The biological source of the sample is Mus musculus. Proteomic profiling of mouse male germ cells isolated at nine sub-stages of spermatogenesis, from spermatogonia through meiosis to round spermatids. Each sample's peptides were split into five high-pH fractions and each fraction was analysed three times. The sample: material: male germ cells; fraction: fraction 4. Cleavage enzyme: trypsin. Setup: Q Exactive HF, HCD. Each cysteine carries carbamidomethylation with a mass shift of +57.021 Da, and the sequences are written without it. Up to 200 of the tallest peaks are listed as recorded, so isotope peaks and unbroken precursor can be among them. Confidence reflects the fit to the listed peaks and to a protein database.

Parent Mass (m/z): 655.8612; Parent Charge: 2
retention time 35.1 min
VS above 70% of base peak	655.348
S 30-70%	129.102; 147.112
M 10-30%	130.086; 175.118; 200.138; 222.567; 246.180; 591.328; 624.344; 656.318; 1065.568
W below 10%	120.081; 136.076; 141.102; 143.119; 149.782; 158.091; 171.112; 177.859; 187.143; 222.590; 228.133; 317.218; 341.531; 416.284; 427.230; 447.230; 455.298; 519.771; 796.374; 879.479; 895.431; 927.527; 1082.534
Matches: {"TPGQHGAFVVAVK": 0.99}
Mods: none | Formula: C60H95N17O16 | Explained intensity: 40% | Bond coverage: 6 of 12 | Source protein: SWI/SNF-related matrix-associated actin-dependent regulator of chromatin subfamily E member 1-related (Hmg20b, Q9Z104) | Stretches of unproven order: T1-Q4, H5-F8
What each peak is:
imm. F: 120.081
y1-H2O: 129.102
y1-NH3: 130.086
y1: 147.112
a2: 171.112
a3: 228.133
y2: 246.180
y3: 317.218
y4: 416.284
b8: 796.374
b9: 895.431
y9: 927.527
b11: 1065.568